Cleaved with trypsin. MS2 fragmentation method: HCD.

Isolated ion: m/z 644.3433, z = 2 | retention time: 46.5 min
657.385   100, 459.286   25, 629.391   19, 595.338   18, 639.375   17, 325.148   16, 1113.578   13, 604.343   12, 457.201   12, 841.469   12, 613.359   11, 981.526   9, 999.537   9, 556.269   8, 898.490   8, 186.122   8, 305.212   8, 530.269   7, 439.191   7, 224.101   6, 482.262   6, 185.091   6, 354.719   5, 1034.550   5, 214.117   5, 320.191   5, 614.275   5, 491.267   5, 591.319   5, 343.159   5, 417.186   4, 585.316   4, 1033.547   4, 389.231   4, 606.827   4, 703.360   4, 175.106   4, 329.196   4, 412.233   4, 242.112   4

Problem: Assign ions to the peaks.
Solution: {"y2": 175.106, "b2": 459.286, "b4": 657.385, "b6": 841.469, "b7": 898.490, "b8": 999.537, "b9": 1113.578, "y7-NH3": 614.275, "b4-H2O": 639.375, "b8-H2O": 981.526, "a4": 629.391, "int(PS)": 185.091, "int(NV-CO)": 186.122, "int(NV)": 214.117, "int(PSG-H2O)": 224.101, "int(PSG)": 242.112, "int(TPSG)": 343.159, "int(PSGTN)": 457.201, "int(PSGTNV)": 556.269, "cleaved tag": 305.212}

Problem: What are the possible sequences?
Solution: [TMTpro]-PGPTPSGTNVG (confidence 99%)

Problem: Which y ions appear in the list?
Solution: y2.